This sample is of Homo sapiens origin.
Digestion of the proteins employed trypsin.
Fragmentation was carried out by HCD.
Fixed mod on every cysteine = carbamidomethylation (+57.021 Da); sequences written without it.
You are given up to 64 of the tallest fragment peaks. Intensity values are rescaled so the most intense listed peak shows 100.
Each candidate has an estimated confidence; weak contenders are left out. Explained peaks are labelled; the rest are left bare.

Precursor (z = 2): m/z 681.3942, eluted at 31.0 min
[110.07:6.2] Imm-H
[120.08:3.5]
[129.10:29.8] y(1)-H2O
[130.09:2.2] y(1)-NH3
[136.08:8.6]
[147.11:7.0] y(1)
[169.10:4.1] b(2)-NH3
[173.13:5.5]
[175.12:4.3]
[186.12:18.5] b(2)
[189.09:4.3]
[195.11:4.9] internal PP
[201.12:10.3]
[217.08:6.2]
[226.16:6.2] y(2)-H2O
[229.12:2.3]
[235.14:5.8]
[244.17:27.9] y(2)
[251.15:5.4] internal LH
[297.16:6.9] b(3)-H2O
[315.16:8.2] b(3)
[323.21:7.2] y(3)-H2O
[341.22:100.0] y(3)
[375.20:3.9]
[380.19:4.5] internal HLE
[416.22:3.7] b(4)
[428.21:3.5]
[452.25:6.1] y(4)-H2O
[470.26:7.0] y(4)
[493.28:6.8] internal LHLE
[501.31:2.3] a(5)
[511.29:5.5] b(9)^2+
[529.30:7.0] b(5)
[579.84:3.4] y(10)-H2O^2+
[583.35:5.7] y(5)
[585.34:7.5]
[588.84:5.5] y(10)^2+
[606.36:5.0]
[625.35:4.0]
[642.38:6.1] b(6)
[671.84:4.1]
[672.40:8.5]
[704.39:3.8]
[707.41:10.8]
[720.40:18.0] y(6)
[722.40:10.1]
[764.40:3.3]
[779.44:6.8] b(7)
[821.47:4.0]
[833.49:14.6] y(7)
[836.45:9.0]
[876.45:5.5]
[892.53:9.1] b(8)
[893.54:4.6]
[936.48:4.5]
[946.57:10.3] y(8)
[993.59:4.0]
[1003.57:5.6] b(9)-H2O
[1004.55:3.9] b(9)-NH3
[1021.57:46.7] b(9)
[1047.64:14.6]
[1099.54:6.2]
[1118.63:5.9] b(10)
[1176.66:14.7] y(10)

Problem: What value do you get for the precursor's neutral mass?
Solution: 1360.774 Da, found by subtracting 1.00728 from the m/z and multiplying the difference by 2.

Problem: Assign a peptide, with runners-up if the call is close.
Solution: GKETLLHLEPPK
Certainty: 99%